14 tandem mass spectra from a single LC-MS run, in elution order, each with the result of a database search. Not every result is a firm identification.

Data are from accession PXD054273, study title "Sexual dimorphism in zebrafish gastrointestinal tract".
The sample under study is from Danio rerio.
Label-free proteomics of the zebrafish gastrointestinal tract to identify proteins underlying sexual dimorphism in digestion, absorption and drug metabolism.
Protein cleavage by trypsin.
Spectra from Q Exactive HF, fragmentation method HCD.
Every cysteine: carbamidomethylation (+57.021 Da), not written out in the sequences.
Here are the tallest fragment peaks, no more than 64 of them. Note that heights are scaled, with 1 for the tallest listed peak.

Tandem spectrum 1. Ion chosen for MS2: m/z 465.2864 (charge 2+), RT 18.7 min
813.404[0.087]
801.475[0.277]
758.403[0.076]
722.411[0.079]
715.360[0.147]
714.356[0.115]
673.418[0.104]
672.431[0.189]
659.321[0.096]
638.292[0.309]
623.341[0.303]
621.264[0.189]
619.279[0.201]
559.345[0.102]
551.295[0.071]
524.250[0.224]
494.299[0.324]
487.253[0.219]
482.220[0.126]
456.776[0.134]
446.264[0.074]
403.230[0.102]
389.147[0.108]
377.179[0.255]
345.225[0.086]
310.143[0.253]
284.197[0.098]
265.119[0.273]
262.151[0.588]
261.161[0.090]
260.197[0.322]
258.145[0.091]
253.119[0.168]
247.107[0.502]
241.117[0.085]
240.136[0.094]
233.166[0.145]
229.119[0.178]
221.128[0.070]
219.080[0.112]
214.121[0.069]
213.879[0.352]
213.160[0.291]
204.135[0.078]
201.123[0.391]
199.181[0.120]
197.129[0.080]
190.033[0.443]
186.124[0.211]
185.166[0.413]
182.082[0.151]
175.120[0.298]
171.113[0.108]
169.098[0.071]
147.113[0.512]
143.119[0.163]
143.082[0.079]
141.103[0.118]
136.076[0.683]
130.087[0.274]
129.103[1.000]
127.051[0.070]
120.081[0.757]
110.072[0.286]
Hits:
1) KEILGELK | good, 95%
Assigned peaks:
y1-H2O: 129.10
y1-NH3: 130.09
y1: 147.11
b2-H2O: 240.14
b2-NH3: 241.12
b2: 258.15
y2: 260.20
y4: 446.26
precursor-NH3++: 456.78
y5: 559.35
y6: 672.43
y7: 801.48

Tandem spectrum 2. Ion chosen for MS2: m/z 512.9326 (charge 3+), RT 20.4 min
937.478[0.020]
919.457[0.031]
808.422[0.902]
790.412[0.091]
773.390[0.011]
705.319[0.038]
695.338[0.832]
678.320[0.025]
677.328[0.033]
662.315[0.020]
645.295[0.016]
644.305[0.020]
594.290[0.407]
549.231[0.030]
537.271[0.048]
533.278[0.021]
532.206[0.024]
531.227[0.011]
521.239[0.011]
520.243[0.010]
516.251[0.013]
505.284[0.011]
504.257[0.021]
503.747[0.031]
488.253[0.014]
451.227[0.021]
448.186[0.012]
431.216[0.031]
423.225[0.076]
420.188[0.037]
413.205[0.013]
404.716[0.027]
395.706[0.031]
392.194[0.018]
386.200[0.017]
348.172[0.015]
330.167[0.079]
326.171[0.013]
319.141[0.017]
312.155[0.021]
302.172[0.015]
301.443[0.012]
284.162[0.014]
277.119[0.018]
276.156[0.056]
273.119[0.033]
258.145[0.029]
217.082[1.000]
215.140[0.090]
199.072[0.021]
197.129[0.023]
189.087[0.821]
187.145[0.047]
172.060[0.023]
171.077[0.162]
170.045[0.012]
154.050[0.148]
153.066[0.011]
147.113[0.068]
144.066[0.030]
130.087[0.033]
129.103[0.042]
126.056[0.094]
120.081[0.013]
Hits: no reliable match
Some peaks fit a peptide that may have been co-isolated: SELTGNFEK (2+, m/z 512.75): y1 147.11, b2 217.08, y2 276.16, b3 330.17, y3 423.23, b4 431.22, y4 537.27, y5 594.29, y6 695.34, y7 808.42

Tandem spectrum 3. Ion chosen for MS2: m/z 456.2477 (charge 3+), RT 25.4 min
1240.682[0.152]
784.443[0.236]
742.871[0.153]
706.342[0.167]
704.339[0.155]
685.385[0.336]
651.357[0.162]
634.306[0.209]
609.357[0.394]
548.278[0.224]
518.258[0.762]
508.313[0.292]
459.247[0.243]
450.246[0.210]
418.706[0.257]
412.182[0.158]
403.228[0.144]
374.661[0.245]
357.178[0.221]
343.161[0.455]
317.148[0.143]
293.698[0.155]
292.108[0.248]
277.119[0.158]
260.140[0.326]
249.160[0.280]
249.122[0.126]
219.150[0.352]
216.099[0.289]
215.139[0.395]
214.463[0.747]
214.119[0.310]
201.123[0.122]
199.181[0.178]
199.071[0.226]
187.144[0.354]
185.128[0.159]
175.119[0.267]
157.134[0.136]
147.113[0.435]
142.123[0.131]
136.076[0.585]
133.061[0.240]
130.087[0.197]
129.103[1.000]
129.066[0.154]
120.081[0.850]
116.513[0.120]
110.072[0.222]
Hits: no confident match

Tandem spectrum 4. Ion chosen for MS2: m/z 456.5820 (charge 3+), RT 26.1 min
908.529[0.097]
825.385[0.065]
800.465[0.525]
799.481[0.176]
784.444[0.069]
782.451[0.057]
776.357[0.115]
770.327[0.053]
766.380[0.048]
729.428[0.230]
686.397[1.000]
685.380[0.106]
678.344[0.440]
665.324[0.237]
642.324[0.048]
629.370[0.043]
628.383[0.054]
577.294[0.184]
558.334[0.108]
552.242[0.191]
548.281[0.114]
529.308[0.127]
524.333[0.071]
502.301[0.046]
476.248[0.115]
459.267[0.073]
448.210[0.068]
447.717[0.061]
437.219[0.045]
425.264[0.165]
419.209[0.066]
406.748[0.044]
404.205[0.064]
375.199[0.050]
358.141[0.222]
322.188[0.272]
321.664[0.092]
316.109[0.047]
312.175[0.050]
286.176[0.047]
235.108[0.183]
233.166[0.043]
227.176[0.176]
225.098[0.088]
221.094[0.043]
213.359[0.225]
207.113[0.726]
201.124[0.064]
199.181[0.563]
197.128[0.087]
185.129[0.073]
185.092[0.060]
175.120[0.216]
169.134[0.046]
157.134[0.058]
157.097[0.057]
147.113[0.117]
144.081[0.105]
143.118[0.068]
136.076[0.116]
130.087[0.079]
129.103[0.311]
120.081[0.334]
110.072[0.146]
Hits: no reliable match

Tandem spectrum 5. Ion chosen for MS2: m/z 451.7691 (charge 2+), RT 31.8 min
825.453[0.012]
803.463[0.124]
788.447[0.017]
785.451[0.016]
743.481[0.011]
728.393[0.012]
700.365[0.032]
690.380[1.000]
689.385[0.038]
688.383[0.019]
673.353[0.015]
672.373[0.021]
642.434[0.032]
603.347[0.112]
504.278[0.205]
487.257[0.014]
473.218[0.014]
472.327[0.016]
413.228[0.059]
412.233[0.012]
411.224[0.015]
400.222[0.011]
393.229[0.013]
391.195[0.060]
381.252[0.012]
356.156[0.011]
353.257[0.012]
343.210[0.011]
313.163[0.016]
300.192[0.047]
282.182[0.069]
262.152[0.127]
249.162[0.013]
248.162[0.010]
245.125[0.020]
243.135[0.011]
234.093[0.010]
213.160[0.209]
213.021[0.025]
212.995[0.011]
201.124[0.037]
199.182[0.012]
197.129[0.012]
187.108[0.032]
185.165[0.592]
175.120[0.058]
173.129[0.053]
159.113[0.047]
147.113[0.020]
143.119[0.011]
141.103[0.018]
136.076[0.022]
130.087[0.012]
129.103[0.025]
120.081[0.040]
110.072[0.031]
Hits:
1) VLSVLESR | firm, 98%
Assigned peaks:
SV-CO internal: 159.11
LS-CO internal: 173.13
y1: 175.12
a2: 185.17
SV internal: 187.11
LS internal: 201.12
b2: 213.16
LE internal: 243.14
y2-NH3: 245.13
y2: 262.15
b3-H2O: 282.18
b3: 300.19
b4-H2O: 381.25
y3: 391.20
y7-H2O++: 393.23
y4-NH3: 487.26
y4: 504.28
y5: 603.35
y6-H2O: 672.37
y6-NH3: 673.35
y6: 690.38
y7-H2O: 785.45
y7: 803.46

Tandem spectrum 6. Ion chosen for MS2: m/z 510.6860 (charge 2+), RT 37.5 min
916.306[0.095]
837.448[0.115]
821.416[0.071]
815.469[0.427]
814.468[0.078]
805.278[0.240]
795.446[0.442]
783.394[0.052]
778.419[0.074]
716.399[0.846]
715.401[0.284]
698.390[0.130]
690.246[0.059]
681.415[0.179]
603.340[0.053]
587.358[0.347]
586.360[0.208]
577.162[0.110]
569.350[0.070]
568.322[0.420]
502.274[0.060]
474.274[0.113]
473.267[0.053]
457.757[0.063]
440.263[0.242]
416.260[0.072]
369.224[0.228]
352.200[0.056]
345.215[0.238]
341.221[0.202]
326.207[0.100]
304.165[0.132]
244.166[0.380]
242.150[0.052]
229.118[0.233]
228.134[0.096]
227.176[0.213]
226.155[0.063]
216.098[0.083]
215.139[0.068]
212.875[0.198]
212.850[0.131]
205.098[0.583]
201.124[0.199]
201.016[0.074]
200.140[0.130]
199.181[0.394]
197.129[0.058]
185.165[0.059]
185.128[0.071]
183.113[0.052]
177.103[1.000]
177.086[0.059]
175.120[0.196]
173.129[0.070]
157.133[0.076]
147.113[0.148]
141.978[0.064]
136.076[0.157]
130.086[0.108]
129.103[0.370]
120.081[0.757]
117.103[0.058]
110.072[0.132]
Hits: no confident match
Some peaks fit a peptide that may have been co-isolated: GFVEIQTPK (2+, m/z 509.78): y1 147.11, b2 205.10, y2 244.17, b3 304.17, y3 345.22, y5 586.36, y6 715.40, y7 814.47

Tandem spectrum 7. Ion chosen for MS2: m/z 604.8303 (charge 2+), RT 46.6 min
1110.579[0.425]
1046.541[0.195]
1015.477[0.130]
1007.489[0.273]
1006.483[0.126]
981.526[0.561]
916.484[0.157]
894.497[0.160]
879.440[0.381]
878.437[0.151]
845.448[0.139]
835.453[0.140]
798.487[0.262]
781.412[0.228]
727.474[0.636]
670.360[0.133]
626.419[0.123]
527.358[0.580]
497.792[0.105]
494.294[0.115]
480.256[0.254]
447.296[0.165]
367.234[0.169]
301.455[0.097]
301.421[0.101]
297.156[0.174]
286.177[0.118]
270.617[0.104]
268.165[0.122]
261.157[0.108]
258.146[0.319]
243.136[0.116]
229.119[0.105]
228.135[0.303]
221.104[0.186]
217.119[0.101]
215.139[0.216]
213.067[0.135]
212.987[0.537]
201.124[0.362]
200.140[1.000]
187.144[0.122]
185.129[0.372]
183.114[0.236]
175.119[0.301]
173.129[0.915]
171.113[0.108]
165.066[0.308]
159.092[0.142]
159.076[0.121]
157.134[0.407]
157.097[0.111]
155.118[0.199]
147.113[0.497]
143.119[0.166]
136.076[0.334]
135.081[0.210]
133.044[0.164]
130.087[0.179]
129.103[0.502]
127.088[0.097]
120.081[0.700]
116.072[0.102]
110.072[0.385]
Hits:
1) NISISAEYIAK | good, 95%
Assigned peaks:
y1-H2O: 129.10
y1-NH3: 130.09
immonium Y: 136.08
y1: 147.11
a2: 200.14
y2-NH3: 201.12
b2: 228.14
b3-H2O: 297.16
y4: 494.29
y7: 781.41
b8: 878.44
y8: 894.50
y9: 981.53

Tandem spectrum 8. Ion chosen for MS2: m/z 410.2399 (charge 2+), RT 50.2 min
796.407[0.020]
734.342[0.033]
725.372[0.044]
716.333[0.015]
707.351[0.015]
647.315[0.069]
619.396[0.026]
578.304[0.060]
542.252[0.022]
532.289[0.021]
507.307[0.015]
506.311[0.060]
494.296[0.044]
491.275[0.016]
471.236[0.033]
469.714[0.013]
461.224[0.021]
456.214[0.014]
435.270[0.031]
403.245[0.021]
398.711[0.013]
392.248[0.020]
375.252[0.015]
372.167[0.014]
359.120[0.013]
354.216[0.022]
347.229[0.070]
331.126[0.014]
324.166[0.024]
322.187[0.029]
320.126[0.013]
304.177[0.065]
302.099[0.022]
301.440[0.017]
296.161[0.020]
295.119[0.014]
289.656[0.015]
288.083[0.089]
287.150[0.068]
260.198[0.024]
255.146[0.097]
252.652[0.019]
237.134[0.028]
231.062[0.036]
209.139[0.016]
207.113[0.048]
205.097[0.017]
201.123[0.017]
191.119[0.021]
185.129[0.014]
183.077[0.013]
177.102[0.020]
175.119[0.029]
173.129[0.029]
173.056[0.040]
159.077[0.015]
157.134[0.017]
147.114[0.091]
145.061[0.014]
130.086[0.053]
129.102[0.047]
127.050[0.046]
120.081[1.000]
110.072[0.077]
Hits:
1) EALALFR | fair, 75%
Assigned peaks:
immonium F: 120.08
AL-CO internal: 157.13
y1: 175.12
b2-H2O: 183.08
AL internal: 185.13
b3-H2O: 296.16
y2: 322.19
y3: 435.27
y4: 506.31
y5: 619.40
Likely also present: FRVEDSFSLK (3+, m/z 409.88): y1 147.11, y2 260.20, b2 304.18, y3 347.23, b3 403.25, y4 494.30, b4 532.29, b5 647.32

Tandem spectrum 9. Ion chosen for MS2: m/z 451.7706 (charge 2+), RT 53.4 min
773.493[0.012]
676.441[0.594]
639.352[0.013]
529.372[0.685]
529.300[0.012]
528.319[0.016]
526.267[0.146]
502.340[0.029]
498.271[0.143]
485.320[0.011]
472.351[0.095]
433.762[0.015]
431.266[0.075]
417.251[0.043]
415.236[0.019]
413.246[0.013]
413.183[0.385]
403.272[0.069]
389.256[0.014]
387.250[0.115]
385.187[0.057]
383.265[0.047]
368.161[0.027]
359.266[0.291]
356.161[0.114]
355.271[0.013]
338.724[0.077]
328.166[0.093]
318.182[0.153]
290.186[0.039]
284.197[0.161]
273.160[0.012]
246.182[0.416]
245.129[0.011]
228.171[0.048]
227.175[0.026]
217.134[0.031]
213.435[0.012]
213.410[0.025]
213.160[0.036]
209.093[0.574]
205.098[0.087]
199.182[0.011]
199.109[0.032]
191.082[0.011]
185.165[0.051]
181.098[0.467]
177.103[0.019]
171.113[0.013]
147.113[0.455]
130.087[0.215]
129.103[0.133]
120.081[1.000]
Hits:
1) EPFGLIVK | firm, 99%
Assigned peaks:
immonium F: 120.08
y1-H2O: 129.10
y1-NH3: 130.09
y1: 147.11
GL internal: 171.11
FG-CO internal: 177.10
IV-CO internal: 185.17
a2: 199.11
LI-CO internal: 199.18
FG internal: 205.10
b2-H2O: 209.09
IV internal: 213.16
PF-CO internal: 217.13
LI internal: 227.18
y2-H2O: 228.17
PF internal: 245.13
y2: 246.18
GLI internal: 284.20
FGL internal: 318.18
y6++: 338.72
b3-H2O: 356.16
y3: 359.27
GLIV internal: 383.27
y7++: 387.25
b4-H2O: 413.18
PFGL internal: 415.24
FGLI internal: 431.27
y4: 472.35
b5-H2O: 526.27
PFGLI internal: 528.32
y5: 529.37
b6-H2O: 639.35
y6: 676.44
y7: 773.49

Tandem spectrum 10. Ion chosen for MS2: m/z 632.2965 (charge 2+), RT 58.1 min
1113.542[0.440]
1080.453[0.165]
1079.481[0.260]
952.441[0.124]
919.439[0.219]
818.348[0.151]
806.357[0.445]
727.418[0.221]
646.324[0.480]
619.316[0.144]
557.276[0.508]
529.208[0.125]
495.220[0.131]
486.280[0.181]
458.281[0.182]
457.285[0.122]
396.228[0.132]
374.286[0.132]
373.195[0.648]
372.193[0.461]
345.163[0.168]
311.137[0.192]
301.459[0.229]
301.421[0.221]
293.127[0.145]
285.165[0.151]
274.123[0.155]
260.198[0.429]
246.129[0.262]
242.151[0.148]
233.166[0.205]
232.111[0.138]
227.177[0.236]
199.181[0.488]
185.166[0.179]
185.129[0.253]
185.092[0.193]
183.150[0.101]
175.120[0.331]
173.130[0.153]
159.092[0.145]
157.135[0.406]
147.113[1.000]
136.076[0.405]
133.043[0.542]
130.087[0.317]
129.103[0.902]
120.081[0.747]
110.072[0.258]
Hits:
1) ALCICPSEWK | good, 90%
Assigned peaks:
y1-H2O: 129.10
y1-NH3: 130.09
immonium C(cam): 133.04
y1: 147.11
a2: 157.14
immonium W: 159.09
b2: 185.13
b3: 345.16
y5: 646.32
y6: 806.36
y7: 919.44
y8: 1079.48

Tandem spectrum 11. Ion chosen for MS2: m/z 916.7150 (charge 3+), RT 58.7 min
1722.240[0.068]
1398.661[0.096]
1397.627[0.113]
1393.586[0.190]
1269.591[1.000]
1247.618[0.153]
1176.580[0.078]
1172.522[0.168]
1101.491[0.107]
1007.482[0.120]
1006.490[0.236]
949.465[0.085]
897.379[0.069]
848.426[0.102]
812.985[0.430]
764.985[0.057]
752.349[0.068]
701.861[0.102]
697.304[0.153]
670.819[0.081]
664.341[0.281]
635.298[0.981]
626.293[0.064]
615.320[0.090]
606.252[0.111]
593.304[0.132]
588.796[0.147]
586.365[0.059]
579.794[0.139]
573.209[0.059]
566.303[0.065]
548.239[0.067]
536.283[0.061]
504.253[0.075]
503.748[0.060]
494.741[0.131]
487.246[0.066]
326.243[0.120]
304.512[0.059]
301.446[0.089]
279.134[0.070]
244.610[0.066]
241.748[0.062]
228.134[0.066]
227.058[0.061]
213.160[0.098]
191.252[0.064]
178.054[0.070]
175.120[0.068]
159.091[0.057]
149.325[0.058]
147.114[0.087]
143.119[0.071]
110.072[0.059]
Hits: not identified

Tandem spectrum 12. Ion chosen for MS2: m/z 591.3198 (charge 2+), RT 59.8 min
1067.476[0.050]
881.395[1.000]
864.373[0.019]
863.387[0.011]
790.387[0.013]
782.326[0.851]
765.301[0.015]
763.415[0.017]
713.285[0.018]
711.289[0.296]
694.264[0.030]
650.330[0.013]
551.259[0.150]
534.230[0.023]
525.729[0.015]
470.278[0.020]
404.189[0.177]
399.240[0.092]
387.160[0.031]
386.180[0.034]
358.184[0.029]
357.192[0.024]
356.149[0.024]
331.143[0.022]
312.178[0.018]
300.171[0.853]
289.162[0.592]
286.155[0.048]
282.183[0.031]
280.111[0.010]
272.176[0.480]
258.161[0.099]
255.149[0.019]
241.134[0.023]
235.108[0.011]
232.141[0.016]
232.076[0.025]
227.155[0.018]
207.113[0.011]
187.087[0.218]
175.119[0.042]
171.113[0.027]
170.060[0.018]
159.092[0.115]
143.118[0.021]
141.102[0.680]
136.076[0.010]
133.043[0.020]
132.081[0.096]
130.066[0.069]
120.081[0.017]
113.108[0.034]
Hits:
1) AFSLVFIDNR | speculative, 30%
Assigned peaks:
immonium F: 120.08
y1: 175.12
y2: 289.16
y3-H2O: 386.18
y3-NH3: 387.16
y3: 404.19
y6: 763.42

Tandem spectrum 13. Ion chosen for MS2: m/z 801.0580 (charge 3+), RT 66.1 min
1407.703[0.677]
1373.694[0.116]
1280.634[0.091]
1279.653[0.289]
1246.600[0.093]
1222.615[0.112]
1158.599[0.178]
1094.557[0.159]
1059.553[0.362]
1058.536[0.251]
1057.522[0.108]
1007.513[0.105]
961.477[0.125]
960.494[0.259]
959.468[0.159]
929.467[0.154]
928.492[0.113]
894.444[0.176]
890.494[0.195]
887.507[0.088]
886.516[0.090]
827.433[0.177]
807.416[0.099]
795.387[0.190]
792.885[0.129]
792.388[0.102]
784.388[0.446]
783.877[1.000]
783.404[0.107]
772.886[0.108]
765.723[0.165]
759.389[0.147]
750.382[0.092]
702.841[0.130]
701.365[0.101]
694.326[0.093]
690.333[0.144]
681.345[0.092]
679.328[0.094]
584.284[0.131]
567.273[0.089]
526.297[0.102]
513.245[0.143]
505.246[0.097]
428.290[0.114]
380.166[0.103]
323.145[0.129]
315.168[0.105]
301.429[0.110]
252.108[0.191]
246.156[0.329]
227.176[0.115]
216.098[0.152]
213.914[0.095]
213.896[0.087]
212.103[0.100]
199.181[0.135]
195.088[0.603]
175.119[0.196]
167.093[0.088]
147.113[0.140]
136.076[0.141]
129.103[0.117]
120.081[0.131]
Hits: unknown
Some peaks fit a peptide that may have been co-isolated: GHGAGGASIVTFWDAR (2+, m/z 801.39): y1 175.12, b2 195.09, y2 246.16, b3 252.11, b4 323.15, b5 380.17, y5 694.33, b10 807.42, y7 894.44, y9 1094.56, y11 1222.62, y14 1407.70

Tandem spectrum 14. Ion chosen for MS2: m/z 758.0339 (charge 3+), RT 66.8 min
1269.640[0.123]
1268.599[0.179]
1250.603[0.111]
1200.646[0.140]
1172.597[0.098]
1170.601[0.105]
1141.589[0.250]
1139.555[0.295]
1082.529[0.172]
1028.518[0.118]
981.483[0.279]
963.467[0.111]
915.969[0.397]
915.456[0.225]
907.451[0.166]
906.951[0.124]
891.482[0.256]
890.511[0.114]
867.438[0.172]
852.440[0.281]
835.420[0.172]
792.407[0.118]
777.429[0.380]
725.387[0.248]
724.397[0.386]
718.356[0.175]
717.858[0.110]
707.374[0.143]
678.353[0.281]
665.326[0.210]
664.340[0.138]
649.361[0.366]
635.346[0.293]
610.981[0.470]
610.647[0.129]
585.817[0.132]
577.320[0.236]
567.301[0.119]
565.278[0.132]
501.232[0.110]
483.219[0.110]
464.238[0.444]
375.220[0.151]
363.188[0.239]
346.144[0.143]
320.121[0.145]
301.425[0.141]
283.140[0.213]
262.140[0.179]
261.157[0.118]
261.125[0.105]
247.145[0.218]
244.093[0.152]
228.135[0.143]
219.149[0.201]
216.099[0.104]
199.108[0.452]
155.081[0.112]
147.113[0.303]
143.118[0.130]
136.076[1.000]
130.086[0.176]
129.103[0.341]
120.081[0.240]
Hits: not identified